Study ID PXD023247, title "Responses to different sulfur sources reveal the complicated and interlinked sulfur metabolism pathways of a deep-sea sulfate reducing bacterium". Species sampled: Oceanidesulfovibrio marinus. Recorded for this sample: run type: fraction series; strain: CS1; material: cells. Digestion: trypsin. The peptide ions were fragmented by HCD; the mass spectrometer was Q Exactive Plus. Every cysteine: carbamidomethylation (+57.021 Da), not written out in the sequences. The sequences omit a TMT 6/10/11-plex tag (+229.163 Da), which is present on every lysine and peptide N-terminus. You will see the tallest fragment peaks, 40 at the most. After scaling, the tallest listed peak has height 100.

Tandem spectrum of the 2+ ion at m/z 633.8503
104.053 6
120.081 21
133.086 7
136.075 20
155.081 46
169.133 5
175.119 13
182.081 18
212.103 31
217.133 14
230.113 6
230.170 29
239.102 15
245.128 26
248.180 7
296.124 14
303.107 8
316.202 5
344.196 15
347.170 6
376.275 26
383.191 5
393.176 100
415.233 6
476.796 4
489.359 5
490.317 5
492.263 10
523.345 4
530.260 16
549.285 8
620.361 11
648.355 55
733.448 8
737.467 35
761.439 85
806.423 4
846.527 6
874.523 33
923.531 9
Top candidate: FDGVIIPGGY [high, 99%]
Mods: only the fixed ones; Chemical formula: C58[13C]4H92N11[15N]O16; Monoisotopic mass: 1265.6859 Da; Error: +0.1 ppm; Intensity explained: 68%; Bonds covered: 8 of 9; Protein: Protease (DQK91_14170, A0A6P1ZHW7); Taxon: Oceanidesulfovibrio marinus; Residues whose order the peaks leave open: F1-D2
Peak identities: 120.081 is Imm-F, 136.075 is Imm-Y, 155.081 is int. PG, 182.081 is y1, 212.103 is int. PGG, 230.170 is tag ion, 239.102 is y2, 296.124 is y3, 393.176 is y4, 492.263 is b2, 549.285 is b3, 620.361 is a4, 648.355 is b4, 733.448 is a5, 761.439 is b5, 846.527 is a6, 874.523 is b6